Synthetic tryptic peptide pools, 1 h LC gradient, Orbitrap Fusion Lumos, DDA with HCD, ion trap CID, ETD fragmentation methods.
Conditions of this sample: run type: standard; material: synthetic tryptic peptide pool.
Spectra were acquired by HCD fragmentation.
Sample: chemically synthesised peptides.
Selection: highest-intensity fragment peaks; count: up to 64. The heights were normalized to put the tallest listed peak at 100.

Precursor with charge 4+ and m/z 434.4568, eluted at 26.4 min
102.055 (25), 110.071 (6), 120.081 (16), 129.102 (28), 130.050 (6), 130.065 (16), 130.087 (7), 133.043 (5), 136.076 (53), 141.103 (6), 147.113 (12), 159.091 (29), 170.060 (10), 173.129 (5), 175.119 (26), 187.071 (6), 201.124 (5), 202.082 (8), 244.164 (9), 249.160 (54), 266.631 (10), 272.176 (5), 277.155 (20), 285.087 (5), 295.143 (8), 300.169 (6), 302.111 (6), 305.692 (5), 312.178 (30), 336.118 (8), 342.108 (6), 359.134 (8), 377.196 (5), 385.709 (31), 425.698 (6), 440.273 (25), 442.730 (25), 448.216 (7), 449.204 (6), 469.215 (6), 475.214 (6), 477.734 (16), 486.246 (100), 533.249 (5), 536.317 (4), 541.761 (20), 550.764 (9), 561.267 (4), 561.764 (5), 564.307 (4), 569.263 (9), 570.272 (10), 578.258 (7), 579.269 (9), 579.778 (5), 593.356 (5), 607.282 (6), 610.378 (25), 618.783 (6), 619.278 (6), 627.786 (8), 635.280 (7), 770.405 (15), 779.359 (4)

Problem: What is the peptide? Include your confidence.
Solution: {"YIWDGESNC(+57.02)GIKHR": "99%"}

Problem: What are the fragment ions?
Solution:
175.119	y1
312.178	y2
440.273	y3
610.378	y5
305.692	y5²⁺
770.405	y6
385.709	y6²⁺
442.730	y7²⁺
486.246	y8²⁺
550.764	y9²⁺
579.269	y10²⁺
277.155	b2
578.258	b4
635.280	b5
593.356	y5-NH3
377.196	y6-NH3²⁺
477.734	y8-NH3²⁺
541.761	y9-H2O²⁺
570.272	y10-H2O²⁺
627.786	y11-H2O²⁺
249.160	a2
607.282	a5
187.071	int. GE
202.082	int. SN
272.176	int. IW-CO
300.169	int. IW
302.111	int. WD
359.134	int. WDG
102.055	immonium E
110.071	immonium H
133.043	immonium C(cam)
136.076	immonium Y
159.091	immonium W
579.778	y10²⁺+i

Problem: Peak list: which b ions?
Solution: b2, b4 and b5.

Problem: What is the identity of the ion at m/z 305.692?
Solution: It is y5²⁺ at m/z 305.692: the last 5 residues (GIKHR), charge 2+.

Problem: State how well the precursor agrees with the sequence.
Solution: Referenced to the computed m/z of 434.4559, the error is +2.1 ppm.

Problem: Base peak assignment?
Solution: What appears at m/z 486.246 is y8²⁺, namely the last 8 residues (SNCGIKHR), charge 2+.